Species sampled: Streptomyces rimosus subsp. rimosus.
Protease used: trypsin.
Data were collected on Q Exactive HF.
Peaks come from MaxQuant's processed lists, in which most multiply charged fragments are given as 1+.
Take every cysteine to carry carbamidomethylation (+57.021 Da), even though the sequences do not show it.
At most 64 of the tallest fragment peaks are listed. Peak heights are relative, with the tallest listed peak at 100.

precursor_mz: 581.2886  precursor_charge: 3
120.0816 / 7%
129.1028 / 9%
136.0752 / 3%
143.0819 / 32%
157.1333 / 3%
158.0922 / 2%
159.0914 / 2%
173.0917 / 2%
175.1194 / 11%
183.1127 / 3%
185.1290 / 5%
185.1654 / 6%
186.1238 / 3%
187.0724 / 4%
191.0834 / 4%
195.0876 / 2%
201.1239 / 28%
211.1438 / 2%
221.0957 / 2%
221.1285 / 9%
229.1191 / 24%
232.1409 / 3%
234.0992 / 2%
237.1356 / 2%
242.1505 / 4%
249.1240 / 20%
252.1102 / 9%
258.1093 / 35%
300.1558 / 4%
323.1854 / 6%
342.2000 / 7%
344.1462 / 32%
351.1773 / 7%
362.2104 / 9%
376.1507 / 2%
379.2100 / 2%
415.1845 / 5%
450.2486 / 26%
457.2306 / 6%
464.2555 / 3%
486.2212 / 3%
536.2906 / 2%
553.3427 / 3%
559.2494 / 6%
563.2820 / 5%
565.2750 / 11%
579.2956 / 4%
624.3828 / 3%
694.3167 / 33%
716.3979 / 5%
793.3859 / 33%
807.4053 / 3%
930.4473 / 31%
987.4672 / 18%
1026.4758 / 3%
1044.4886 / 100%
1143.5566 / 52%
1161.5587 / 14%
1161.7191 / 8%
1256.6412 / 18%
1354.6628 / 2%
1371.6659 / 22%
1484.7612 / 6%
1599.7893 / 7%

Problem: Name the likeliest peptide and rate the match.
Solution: AADLDLVGGHVEDAFGR, probability 99%

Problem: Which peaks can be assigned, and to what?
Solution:
175.1194: y1
232.1409: y2
379.2100: y3
450.2486: y4
565.2750: y5
694.3167: y6
793.3859: y7
930.4473: y8
987.4672: y9
1044.4886: y10
1143.5566: y11
1256.6412: y12
1371.6659: y13
1484.7612: y14
1599.7893: y15
143.0819: b2
258.1093: b3
486.2212: b5
158.0922: y1-NH3
1026.4758: y10-H2O
563.2820: y11-H2O(2+)
187.0724: AD internal
195.0876: GH internal
201.1239: DL-CO internal
229.1191: DL internal
237.1356: HV internal
252.1102: GGH internal
300.1558: ADL internal
344.1462: DLD internal
351.1773: VGGH internal
415.1845: ADLD internal
457.2306: DLDL internal
120.0816: Imm-F

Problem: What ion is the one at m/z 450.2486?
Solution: The peak at m/z 450.2486 is y4: the last 4 residues (AFGR), charge 1+.

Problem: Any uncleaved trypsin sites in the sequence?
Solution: Count: 0.